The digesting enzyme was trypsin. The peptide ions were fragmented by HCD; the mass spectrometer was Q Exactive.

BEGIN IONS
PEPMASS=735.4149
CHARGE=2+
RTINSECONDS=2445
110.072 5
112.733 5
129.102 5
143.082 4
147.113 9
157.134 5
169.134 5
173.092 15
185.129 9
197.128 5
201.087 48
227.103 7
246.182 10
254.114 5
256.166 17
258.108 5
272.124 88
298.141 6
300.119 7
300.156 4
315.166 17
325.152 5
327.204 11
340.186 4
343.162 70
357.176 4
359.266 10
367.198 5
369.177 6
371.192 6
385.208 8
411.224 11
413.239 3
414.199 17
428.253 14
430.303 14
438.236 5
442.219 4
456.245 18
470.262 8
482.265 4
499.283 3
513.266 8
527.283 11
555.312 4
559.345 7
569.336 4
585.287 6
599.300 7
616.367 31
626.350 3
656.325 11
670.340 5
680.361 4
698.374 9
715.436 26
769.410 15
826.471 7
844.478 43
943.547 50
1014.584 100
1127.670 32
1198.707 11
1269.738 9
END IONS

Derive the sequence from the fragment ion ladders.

The precursor is at m/z 735.4149, its charge is 2+, and its neutral mass is 1468.815 Da.

y ions, from the C-terminus, starting at water plus a proton (19.018):
y1 147.113: +128.095 = K
y2 246.182: +99.069 = V
y3 359.266: +113.084 = L/I
y4 430.303: +71.037 = A
y5 559.345: +129.042 = E
y6 616.367: +57.022 = G
y7 715.436: +99.069 = V
y8 844.478: +129.042 = E
y9 943.547: +99.069 = V
y10 1014.584: +71.037 = A
y11 1127.670: +113.086 = L/I
y12 1198.707: +71.037 = A
y13 1269.738: +71.031 = A
End of the y ladder to MH+: 200.08 = perhaps A + E (order unknown)

b ladder, read from the N-terminal end, beginning with a proton (1.007):
b2 201.087: +200.080 = perhaps A + E (order unknown)
b3 272.124: +71.037 = A
b4 343.162: +71.038 = A
b5 456.245: +113.083 = L/I
b6 527.283: +71.038 = A
b7 626.350: +99.067 = V

These singly charged ions give only part of the sequence: [gap 200.080]AALAVEVGEALVK. Leu and Ile weigh the same, so both are written L.

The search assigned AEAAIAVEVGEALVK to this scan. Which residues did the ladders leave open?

200.080: AE, 200.080 by calculation
Peptide mass: 1468.814 Da (calculated).

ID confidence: 0.99
Marked peaks: {"y1 +K": 147.113, "y2 +V": 246.182, "y3 +L": 359.266, "y4 +A": 430.303, "y5 +E": 559.345, "y6 +G": 616.367, "y7 +V": 715.436, "y8 +E": 844.478, "y9 +V": 943.547, "y10 +A": 1014.584, "y11 +I": 1127.670, "y12 +A": 1198.707, "y13 +A": 1269.738, "b2 +AE": 201.087, "b3 +A": 272.124, "b4 +A": 343.162, "b5 +I": 456.245, "b6 +A": 527.283, "b7 +V": 626.350, "y1-H2O": 129.102, "y8-H2O": 826.471, "y10-NH3²⁺": 499.283, "b3-H2O": 254.114, "b4-H2O": 325.152, "b5-H2O": 438.236, "a2": 173.092, "a4": 315.166, "a5": 428.253, "int(AA)": 143.082, "int(AI-CO)": 157.134, "int(AI)": 185.129, "int(AAI)": 256.166, "int(GEA)": 258.108, "int(AVE)": 300.156, "int(AAIA)": 327.204, "int(VGEA)": 357.176, "int(GEAL)": 371.192, "int(EAAI)": 385.208, "int(IAVE)": 413.239}